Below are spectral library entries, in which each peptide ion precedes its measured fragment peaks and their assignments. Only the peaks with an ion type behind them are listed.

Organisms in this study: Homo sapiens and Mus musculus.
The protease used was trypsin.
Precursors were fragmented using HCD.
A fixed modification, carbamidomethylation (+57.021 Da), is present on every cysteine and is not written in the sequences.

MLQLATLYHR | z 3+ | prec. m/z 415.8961
110.071 : 12% immonium H; 136.076 : 35% immonium Y; 175.119 : 36% y1; 217.137 : 100% a2; 245.132 : 13% b2; 312.178 : 27% y2;
345.190 : 11% y5 2+; 373.190 : 6% b3; 380.708 : 10% y6 2+; 475.241 : 57% y3; 492.276 : 33% y8-H2O 2+; 492.769 : 29% y8-NH3 2+;
588.327 : 33% y4; 689.371 : 44% y5; 760.410 : 68% y6; 873.493 : 35% y7; 984.527 : 6% y8-NH3
Est. probability: 99%